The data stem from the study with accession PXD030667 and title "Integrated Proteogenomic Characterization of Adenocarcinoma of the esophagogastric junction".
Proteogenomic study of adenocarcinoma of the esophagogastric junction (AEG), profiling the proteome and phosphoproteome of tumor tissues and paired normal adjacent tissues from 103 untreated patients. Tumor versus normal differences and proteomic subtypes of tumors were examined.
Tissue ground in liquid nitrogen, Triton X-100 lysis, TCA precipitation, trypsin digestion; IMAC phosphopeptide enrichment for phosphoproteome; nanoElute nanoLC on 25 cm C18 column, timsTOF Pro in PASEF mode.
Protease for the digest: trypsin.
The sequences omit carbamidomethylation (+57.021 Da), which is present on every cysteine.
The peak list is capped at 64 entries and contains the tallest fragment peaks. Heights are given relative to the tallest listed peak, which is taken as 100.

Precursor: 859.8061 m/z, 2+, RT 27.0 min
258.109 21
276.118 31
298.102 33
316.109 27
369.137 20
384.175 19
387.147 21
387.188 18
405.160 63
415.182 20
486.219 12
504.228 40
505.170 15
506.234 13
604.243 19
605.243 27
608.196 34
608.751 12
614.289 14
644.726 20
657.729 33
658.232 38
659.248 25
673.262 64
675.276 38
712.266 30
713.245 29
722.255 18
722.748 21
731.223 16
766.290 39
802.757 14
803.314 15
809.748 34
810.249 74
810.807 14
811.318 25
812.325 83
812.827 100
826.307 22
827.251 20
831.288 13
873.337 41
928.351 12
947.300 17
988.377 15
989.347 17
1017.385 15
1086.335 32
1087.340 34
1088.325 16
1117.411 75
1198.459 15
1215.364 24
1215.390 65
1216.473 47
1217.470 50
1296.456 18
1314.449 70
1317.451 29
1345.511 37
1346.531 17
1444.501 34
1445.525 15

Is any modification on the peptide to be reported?
Yes, list phosphorylation on S8.

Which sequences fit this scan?
1. AVSEGCAS[+79.9663]EDEVEGEA (almost certain)

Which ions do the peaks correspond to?
- b11-H3PO4, 1117.411
- b12, 1314.449
- b11, 1215.390
- y4, 405.160
- b12-H3PO4 iso1, 1217.470
- b12-H3PO4, 1216.473
- b9-H3PO4, 873.337
- y5, 504.228
- b7, 675.276
- b13-H3PO4, 1345.511
- b10 iso1, 1087.340
- b10, 1086.335
- y3, 276.118
- y3-H2O, 258.109
- y4-H2O, 387.147
- internal EVEG, 415.182
- b6, 604.243
- b12-H2O, 1296.456
- b4, 387.188
- y10-H3PO4, 1017.385
- b10-H3PO4, 988.377
- precursor-H3PO4++, 810.807
- y5-H2O, 486.219

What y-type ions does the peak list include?
y3, y4 and y5.

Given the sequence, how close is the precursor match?
The calculated m/z comes out at 859.8086, for an error of -2.9 ppm.

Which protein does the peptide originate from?
TBC1 domain family member 2A (TBC1D2, Q9BYX2), residues 913 to 928.

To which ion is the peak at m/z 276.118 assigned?
The identity of the m/z 276.118 peak is y3: the last 3 residues (GEA), charge 1+.